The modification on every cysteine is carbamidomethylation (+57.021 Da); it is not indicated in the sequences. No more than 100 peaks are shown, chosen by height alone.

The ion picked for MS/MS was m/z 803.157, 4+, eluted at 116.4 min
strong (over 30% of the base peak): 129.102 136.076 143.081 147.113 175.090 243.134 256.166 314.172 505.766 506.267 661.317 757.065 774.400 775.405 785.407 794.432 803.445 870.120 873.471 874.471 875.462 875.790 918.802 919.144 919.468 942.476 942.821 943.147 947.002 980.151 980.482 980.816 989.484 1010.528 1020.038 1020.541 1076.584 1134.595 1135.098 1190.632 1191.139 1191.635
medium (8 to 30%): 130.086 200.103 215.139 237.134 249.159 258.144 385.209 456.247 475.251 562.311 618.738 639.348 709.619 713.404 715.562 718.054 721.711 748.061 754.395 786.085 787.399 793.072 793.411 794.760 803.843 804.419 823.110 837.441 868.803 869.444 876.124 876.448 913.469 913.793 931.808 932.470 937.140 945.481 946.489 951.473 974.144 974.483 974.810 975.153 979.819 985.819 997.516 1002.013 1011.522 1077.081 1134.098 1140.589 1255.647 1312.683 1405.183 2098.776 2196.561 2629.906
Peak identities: 774.400 y7; 129.102 y1-H2O; 919.144 y26+++ 13C; 505.766 y9++; 873.471 y8; 1010.528 y9; 314.172 int(ALE); 256.166 b3; 1020.541 y20++ 13C; 1020.038 y20++; 1191.139 y23++ 13C; 918.802 y26+++; 1135.098 y22++ 13C2; 1190.632 y23++; 1134.595 y22++ 13C; 874.471 y8 13C; 143.081 b2; 1076.584 y21++; 775.405 y7 13C; 1191.635 y23++ 13C2; 785.407 y30++++; 942.476 y27+++; 147.113 y1; 661.317 y6; 506.267 y9++ 13C; 475.251 y4; 385.209 b4; 1134.098 y22++; 456.247 b5; 1011.522 y9 13C; 718.054 y21+++; 130.086 y1-NH3; 258.144 y2-NH3; 562.311 y10++; 1077.081 y21++ 13C
Top hit: AALEAMNELDLFGARGGPSSVIHVLADEAQK
How sure: 0.90
Modifications: none
Theoretical neutral mass: 3208.6187 Da
Share of listed intensity explained: 46%
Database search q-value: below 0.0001
Source protein: Phosphorylase b kinase regulatory subunit (LOC113507984, A0A7E5X2P8)
Protein positions: 207-237
Precursor neutral mass: 3208.599 Da
Order not shown by the fragments: M6-E8, F12-V21, A26-D27, E28-Q30

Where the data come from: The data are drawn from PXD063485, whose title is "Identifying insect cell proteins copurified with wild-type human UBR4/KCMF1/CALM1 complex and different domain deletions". The sample was prepared from Trichoplusia ni. Cleavage enzyme: trypsin. Instrument and fragmentation method: Orbitrap Exploris 480, HCD.